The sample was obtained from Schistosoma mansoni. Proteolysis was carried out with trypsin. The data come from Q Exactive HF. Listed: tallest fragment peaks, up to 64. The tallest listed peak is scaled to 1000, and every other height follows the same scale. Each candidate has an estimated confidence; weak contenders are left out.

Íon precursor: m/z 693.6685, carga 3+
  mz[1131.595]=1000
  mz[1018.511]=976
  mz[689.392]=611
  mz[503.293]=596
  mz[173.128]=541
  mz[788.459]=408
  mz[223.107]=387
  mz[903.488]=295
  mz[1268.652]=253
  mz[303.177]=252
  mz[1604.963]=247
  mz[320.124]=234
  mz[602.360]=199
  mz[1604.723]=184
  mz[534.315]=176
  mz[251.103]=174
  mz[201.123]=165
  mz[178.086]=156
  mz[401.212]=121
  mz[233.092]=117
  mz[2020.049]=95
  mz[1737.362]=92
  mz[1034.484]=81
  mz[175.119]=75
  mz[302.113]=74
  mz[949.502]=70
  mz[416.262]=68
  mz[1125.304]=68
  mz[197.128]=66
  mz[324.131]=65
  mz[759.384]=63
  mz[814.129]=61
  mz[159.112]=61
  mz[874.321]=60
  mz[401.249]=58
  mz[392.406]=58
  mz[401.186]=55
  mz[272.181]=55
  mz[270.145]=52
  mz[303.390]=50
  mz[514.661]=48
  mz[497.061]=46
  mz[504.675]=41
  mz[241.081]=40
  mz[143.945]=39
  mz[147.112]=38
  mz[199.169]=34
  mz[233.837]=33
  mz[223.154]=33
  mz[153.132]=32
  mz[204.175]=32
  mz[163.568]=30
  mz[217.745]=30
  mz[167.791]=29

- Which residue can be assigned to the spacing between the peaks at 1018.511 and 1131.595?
  The gap amounts to 113.084; the matching residue is leucine or isoleucine (L/I) at residue mass 113.084.

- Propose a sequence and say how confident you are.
  YSSLSSGEHLDDVSVSIAGR
Est. probability: 99%

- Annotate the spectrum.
  1131.595 is y11; 1018.511 is y10; 689.392 is y7; 503.293 is y5; 173.128 is int(SL-CO); 788.459 is y8; 223.107 is a2; 903.488 is y9; 1268.652 is y12; 303.177 is y3; 320.124 is b3-H2O; 602.360 is y6; 251.103 is b2; 201.123 is int(SL); 233.092 is b2-H2O; 175.119 is y1; 416.262 is y4; 324.131 is int(GEH)

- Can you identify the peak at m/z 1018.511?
  The peak at m/z 1018.511 is the ion y10, which here means the last 10 residues (DDVSVSIAGR), charge 1+.